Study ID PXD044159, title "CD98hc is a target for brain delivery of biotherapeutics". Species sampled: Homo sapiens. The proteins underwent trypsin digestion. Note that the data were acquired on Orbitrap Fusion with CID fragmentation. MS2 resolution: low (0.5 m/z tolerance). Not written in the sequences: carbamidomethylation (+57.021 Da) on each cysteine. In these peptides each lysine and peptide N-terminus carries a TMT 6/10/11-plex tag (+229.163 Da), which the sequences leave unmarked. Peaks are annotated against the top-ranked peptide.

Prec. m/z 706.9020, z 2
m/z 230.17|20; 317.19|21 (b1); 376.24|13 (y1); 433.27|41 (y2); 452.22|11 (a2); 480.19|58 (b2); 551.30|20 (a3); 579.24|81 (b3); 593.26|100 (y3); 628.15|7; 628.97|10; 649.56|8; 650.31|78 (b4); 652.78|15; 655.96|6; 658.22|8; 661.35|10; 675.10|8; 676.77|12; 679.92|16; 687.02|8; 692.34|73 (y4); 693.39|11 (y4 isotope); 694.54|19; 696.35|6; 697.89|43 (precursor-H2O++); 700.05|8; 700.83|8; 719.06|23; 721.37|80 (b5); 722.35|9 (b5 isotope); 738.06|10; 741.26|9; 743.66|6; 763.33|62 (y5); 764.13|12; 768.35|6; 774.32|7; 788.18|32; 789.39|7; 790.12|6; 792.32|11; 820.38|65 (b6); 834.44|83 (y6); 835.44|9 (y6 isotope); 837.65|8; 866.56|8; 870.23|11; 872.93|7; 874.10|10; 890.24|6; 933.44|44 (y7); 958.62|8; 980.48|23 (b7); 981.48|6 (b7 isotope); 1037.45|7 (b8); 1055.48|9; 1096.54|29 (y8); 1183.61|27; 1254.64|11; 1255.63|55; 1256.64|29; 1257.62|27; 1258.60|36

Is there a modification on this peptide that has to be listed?
The answer is no.

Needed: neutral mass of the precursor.
In daltons, 1411.789, from (m/z − 1.00728) × 2.

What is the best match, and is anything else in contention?
SYVAAVCGK [secure]

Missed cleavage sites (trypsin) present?
Zero missed sites.

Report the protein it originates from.
Unconventional myosin-Ia (MYO1A, Q9UBC5), residues 116 to 124; number of other genes with the same peptide: 1.

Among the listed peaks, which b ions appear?
b1, b2, b3, b4, b5, b6, b7 and b8.

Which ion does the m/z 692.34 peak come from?
m/z 692.34 is y4: the last 4 residues (VCGK), charge 1+.